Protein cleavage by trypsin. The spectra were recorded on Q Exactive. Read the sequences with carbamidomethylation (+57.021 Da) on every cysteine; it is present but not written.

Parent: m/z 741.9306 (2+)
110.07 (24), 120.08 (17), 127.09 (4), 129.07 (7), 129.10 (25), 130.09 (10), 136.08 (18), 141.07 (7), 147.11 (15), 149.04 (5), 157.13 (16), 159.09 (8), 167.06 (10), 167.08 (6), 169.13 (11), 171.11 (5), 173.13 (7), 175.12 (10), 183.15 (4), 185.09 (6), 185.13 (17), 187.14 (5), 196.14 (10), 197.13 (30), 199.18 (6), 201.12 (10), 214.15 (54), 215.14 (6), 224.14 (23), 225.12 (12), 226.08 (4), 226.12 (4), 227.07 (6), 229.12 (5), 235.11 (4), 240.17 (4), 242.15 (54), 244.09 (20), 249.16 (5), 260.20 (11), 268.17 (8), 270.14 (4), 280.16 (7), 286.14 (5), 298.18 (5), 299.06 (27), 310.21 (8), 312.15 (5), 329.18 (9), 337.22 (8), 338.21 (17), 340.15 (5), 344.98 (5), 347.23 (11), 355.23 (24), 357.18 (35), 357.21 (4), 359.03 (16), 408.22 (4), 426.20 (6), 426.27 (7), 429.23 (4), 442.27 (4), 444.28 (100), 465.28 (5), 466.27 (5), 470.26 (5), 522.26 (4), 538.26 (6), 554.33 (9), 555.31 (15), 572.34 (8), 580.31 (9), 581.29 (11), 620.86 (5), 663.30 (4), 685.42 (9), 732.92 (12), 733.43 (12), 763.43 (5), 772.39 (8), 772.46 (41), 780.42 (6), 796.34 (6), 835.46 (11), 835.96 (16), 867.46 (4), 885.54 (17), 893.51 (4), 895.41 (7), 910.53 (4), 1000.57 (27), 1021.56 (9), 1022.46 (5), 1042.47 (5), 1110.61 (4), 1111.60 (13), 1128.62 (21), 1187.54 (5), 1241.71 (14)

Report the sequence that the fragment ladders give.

The precursor, m/z 741.9306 with charge state 2+, has neutral mass 1481.847 Da.

y-ion series, C-terminus onward, starting at 19.018 (water plus a proton):
y1 147.11: +128.09 = K
y2 260.20: +113.09 = L/I
y3 347.23: +87.03 = S
y4 444.28: +97.05 = P
y5 572.34: +128.06 = Q
y6 685.42: +113.08 = L/I
y7 772.46: +87.04 = S
y8 885.54: +113.08 = L/I
y9 1000.57: +115.03 = D
y10 1128.62: +128.05 = Q
y11 1241.71: +113.09 = L/I
Remaining mass between the last y ion and MH+: 241.14 = possibly L/I + Q (order not shown)

Beginning at a proton (1.007), read the b ions from the N-terminus:
b2 242.15: +241.14 = possibly L/I + Q (order not shown)
b3 355.23: +113.08 = L/I

Combined: [241.14]LQDLSLQPSLK. These steps give only the mass of each gap. Leu and Ile weigh the same, so both are written L.

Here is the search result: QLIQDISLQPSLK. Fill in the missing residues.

241.14 Da is QL, whose residues add up to 241.143.
Whole peptide: calculated 1481.845 Da, measured 1481.847.

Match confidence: 99%
Assignments: y1-H2O (129.10); y1-NH3 (130.09); y1 (147.11); PS-H2O internal (167.08); IS-CO internal (173.13); PS internal (185.09); IS internal (201.12); a2 (214.15); b2-H2O (224.14); b2-NH3 (225.12); QP internal (226.12); DI internal (229.12); b2 (242.15); QD internal (244.09); y2 (260.20); PSL-H2O internal (280.16); PSL internal (298.18); SLQ internal (329.18); b3-H2O (337.22); b3-NH3 (338.21); y3 (347.23); b3 (355.23); IQD internal (357.18); y4-H2O (426.27); DISL internal (429.23); y4 (444.28); b4-H2O (465.28); b4-NH3 (466.27); LIQD internal (470.26); y5-H2O (554.33); y5-NH3 (555.31); y5 (572.34); b5-H2O (580.31); b5-NH3 (581.29); y6 (685.42); parent-H2O 2+ (732.92); parent-H2O 2+ isotope (733.43); y7 (772.46); b7-H2O (780.42); y8 (885.54); b8-H2O (893.51); y9 (1000.57); b9-H2O (1021.56); y10-H2O (1110.61); y10-NH3 (1111.60); y10 (1128.62); y11 (1241.71)
Probably co-isolated: LALGSFVEEYNNK (2+, m/z 742.37): b2 (185.13); b5 (442.27); y4 (538.26); y6 (796.34); y7 (895.41)